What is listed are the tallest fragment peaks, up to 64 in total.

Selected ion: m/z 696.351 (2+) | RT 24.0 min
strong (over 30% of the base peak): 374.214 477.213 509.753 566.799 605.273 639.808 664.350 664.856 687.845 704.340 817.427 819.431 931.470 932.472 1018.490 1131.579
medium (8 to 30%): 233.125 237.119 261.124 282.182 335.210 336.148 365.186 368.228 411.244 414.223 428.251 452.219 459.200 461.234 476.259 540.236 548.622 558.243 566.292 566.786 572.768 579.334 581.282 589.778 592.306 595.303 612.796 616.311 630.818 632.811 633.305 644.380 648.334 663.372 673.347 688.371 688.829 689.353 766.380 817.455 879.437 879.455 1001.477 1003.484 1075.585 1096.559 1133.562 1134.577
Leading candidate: LM[+15.9949]ISNIVQHSPH
Probability: 0.99
Alternative assignments: none
Modified residues: oxidation on M2 | Monoisotopic mass: 1390.7027 Da | Intensity explained: 56% | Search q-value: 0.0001 | Measured neutral mass: 1390.687 Da | Cleavage: one end was not made by the enzyme
What each peak is: 477.21 [y4] | 605.27 [y5 +Q] | 704.34 [y6 +V] | 817.43 [y7 +I] | 931.47 [y8 +N] | 1018.49 [y9 +S] | 509.75 [y9++] | 1131.58 [y10 +I] | 566.29 [y10++] | 639.81 [y11++ +M[+15.9949]] | 261.12 [b2 +LM[+15.9949]] | 374.21 [b3 +I] | 461.23 [b4 +S] | 688.37 [b6 +NI] | 459.20 [y4-H2O] | 1001.48 [y9-NH3] | 630.82 [y11-H2O++] | 558.24 [b5-NH3] | 1075.59 [b10-CH4SO] | 233.13 [a2] | 664.35 [precursor-CH4SO++] | 687.85 [precursor-NH3++] | 452.22 [internal VQHS] | 664.86 [precursor-CH4SO++ M+1]

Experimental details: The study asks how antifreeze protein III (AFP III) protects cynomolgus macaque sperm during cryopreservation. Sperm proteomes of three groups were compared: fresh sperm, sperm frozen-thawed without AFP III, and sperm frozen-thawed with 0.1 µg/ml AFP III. Experimental condition: organism: Macaca fascicularis; material: sperm. Peptides were produced with trypsin as the protease. Acquired on timsTOF Pro.